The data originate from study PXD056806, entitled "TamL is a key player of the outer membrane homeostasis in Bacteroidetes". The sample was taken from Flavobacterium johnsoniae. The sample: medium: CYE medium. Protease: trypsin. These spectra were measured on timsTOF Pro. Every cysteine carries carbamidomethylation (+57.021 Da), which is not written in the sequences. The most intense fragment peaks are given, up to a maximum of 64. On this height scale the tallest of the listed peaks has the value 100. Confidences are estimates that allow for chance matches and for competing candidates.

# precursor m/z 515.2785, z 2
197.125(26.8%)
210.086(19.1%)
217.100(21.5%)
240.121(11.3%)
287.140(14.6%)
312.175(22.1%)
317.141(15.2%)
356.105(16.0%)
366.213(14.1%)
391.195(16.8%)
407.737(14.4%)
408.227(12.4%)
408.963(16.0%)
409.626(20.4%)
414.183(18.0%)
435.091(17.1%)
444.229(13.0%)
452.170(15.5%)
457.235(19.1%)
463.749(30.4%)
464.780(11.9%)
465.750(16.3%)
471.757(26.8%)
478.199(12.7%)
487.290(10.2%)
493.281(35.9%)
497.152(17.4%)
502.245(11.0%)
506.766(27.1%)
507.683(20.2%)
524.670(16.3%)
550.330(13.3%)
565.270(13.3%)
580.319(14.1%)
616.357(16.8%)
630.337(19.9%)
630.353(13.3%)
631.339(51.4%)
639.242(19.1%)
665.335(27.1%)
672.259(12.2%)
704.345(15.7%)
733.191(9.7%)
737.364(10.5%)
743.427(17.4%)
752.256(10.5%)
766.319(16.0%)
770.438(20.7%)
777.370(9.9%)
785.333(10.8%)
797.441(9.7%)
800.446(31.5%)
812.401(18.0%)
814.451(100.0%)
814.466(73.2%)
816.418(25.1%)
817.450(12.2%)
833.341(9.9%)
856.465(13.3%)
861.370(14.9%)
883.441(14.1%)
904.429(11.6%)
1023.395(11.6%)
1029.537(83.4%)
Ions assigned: 493.281 is y5; 630.337 is y6 +H; 743.427 is y7 +L; 814.451 is y8 +A; 407.737 is y8++; 471.757 is y9++ +Q; 287.140 is b3 +SQA; 665.335 is b7; 812.401 is b8 +F; 883.441 is b9 +A; 797.441 is y8-NH3; 506.766 is precursor-NH3++
Peptide matches:
1) SQALHAGFAK (confidence 99%)
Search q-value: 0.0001 | Residues whose order the peaks leave open: A6-G7